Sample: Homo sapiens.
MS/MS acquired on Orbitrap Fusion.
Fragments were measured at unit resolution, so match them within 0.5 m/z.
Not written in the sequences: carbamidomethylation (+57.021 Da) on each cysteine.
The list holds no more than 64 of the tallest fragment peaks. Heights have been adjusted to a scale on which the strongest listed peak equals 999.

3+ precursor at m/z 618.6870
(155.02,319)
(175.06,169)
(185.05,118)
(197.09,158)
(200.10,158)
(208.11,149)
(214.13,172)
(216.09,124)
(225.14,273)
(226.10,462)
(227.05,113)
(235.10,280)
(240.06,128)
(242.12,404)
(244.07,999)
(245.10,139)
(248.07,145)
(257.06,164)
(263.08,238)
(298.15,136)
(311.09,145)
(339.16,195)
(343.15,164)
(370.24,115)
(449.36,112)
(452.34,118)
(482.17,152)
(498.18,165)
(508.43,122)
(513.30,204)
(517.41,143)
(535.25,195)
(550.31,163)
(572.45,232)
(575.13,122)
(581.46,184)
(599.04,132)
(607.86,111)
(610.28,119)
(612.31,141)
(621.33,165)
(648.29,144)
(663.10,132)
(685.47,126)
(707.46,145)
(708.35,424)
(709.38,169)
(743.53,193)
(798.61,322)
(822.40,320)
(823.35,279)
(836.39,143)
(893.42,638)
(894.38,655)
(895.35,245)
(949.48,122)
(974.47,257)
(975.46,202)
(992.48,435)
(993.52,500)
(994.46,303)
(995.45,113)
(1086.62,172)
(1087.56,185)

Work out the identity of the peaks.
155.02 -> y1, 226.10 -> y2, 339.16 -> y3, 452.34 -> y4, 708.35 -> y6, 836.39 -> y7, 949.48 -> y8, 1086.62 -> y9, 607.86 -> y10^2, 707.46 -> y12^2, 242.12 -> b2, 370.24 -> b3, 208.11 -> y2-H2O, 214.13 -> a2, 612.31 -> a6, 709.38 -> y6 isotope

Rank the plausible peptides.
LQQAAQQHIQQQLLAK(+8) [secure]